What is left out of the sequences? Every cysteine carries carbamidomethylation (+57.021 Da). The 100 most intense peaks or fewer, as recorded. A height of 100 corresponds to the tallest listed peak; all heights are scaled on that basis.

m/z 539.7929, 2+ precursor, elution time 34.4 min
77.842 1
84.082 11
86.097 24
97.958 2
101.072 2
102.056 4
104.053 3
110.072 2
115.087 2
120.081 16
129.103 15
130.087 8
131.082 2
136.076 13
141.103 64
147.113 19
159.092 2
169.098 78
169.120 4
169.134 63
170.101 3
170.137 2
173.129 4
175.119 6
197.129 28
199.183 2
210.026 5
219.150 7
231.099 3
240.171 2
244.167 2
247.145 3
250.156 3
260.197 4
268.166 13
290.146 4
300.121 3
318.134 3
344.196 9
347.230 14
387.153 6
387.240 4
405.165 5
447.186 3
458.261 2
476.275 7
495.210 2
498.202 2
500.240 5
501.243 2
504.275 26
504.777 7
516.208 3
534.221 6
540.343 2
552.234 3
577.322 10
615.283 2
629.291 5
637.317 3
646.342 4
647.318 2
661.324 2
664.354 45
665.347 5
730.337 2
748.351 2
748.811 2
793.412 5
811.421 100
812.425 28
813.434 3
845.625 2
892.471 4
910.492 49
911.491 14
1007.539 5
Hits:
- APVFSTESIK (prob. 99%)
Mods: none | Chemical formula: C49H79N11O16 | Explained intensity: 85% | From protein: Alpha/beta hydrolase fold-3 domain-containing protein (FUG_LOCUS145494, A0A2H3G2C8) | Location: 228-237 | Protein's organism: Gibberella zeae | Measured neutral mass: 1077.571 Da
Ions assigned: 84.082 immonium K-17 | 86.097 immonium L/I | 102.056 immonium E | 120.081 immonium F | 129.103 y(1)-18 | 130.087 y(1)-17 | 141.103 a(2) | 147.113 y(1) | 169.098 b(2) | 169.134 internal PV-28 | 170.101 b(2) M+1 | 170.137 internal PV-28 M+1 | 197.129 internal PV | 219.150 internal VF-28 | 231.099 internal TE | 240.171 a(3) | 247.145 internal VF | 250.156 b(3)-18 | 260.197 y(2) | 268.166 b(3) | 344.196 internal PVF | 347.230 y(3) | 405.165 internal STES | 458.261 y(4)-18 | 476.275 y(4) | 504.275 y(9)^2 | 504.777 y(9)^2 M+1 | 577.322 y(5) | 646.342 y(6)-18 | 661.324 internal PVFSTE | 664.354 y(6) | 793.412 y(7)-18 | 811.421 y(7) | 812.425 y(7) M+1 | 813.434 y(7) M+2 | 910.492 y(8) | 911.491 y(8) M+1 | 1007.539 y(9)

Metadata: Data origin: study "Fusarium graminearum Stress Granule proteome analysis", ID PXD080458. The sample under study is from Fusarium graminearum. Digestion was done with trypsin. The mass spectrometer used for acquisition was Q Exactive.